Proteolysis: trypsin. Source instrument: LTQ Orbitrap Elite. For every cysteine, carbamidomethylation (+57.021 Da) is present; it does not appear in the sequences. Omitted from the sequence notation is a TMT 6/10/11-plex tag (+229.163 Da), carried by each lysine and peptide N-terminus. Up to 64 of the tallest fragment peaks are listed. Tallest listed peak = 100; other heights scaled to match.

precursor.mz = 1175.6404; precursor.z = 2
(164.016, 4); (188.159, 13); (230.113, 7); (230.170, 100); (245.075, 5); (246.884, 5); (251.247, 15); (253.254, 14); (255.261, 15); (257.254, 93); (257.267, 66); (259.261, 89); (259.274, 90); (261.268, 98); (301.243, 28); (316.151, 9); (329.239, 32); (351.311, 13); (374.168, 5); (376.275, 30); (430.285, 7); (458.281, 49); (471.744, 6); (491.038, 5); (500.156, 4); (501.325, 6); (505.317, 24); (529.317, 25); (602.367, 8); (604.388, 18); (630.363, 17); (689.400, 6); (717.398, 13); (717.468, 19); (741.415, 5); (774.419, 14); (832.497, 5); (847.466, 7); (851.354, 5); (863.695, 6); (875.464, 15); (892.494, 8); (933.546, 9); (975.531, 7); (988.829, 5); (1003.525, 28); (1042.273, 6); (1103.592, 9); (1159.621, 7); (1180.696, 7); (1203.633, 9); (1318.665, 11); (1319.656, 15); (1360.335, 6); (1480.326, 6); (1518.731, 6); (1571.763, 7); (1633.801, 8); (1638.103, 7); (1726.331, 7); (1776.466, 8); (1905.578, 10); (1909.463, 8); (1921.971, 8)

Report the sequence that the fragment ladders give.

The neutral mass calculated from the precursor m/z 1175.6404 and charge 2+ is 2349.266 Da.

Stepping through the y ions from the C-terminus, beginning from water plus a proton (19.018):
y1 376.275: +357.257 = K(+229.16)
y2 505.317: +129.042 = E
y3 604.388: +99.071 = V
y4 717.468: +113.080 = L/I
y5 832.497: +115.029 = D
y6 933.546: +101.049 = T
Going from the last y ion to the whole peptide (MH+): 1416.73 = a gap, left open

Series: b; read from: N-terminus; start: a proton (1.007):
b1 329.239: +328.232 = V with the terminal +229.16
b2 458.281: +129.042 = E
b3 529.317: +71.036 = A
b4 630.363: +101.046 = T
b5 717.398: +87.035 = S
b6 774.419: +57.021 = G
b7 875.464: +101.045 = T
b8 1003.525: +128.061 = Q
b10 1203.633: +200.108 = perhaps L/I + S, or T + V (order unknown)
b11 1318.665: +115.032 = D
b ion 1633.801: +315.136 = perhaps E + W (order unknown)

Between the cleavages of b 1318.665 and y 933.546, by the precursor mass: 99.07 = V

Sequence with mass gaps: VEATSGTQ[gap 200.108]DVTDLVEK. L = Leu or Ile.

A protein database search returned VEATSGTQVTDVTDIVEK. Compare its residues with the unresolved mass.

The gap of 200.108 is VT, calculated 200.116.
The peptide's calculated mass is 2349.268 Da.

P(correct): 99%
Interpreted peaks: {"tag ion": 230.170, "b2": 458.281, "b1": 329.239, "y1": 376.275, "a1": 301.243, "b8": 1003.525, "b3": 529.317, "y2": 505.317, "y4": 717.468, "y3": 604.388, "b4": 630.363, "b7": 875.464, "b6": 774.419, "b5": 717.398, "b11": 1318.665, "VTD internal": 316.151, "y6": 933.546, "b10": 1203.633, "a4": 602.367, "b14": 1633.801, "a2": 430.285, "a8": 975.531, "a7": 847.466, "a3": 501.325, "a5": 689.400, "SGTQ internal": 374.168, "y5": 832.497}